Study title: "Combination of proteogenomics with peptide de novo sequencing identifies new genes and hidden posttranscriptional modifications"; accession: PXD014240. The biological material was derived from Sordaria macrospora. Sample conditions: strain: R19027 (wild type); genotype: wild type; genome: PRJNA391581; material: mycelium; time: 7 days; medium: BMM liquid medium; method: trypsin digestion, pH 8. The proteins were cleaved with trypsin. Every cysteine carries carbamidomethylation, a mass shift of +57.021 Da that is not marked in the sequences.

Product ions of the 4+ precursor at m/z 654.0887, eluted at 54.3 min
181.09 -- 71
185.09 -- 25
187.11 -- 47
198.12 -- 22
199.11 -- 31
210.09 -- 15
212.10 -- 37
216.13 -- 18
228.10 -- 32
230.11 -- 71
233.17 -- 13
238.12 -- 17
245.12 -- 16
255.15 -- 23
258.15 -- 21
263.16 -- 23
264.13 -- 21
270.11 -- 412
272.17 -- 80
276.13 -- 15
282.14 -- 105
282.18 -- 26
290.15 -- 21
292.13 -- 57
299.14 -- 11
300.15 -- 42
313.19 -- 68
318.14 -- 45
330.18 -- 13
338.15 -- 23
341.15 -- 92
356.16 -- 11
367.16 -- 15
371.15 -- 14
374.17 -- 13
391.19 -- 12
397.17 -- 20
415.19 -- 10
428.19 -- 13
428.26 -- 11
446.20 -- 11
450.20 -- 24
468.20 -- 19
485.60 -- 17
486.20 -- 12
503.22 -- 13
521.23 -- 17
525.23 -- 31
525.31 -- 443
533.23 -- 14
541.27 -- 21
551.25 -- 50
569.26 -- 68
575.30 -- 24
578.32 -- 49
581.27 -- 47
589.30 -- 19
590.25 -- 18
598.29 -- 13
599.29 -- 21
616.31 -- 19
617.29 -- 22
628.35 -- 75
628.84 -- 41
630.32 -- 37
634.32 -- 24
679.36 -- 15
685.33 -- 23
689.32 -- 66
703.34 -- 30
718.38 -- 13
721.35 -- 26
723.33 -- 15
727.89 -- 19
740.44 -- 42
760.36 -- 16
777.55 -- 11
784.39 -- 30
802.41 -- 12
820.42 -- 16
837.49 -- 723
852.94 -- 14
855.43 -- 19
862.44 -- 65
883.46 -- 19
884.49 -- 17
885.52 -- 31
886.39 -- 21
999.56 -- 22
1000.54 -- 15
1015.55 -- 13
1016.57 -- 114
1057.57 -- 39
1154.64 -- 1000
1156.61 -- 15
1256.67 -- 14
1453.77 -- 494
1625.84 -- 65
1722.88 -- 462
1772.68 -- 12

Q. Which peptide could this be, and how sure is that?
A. GSTQFLSVAPGDPTTPGYPSKPGVPR [0.99]

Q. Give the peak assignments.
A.
185.09	internal PS
187.11	internal SV
198.12	internal SK-H2O
199.11	internal PT
212.10	internal TQ-H2O
216.13	internal SK
228.10	b3-H2O
230.11	internal TQ
255.15	y2-NH3
258.15	internal SVA
263.16	y5²⁺
270.11	internal PGD
272.17	y2
276.13	internal QF
282.14	internal PTT-H2O
300.15	internal PTT
313.19	internal PSK
318.14	internal PGY
341.15	internal APGD
356.16	b4-H2O
367.16	internal PGDP
371.15	internal GDPT
374.17	b4
428.26	y4
503.22	b5-H2O
521.23	b5
525.31	y5
569.26	internal PGDPTT
616.31	b6-H2O
617.29	b6-NH3
628.35	y12²⁺
630.32	internal PGYPSK
634.32	b6
703.34	b7-H2O
718.38	y14-H2O²⁺
721.35	b7
740.44	y7
802.41	b8-H2O
820.42	b8
837.49	y8
852.94	y17-H2O²⁺
1000.54	y9
1057.57	y10
1154.64	y11
1453.77	y14
1625.84	y16
1722.88	y17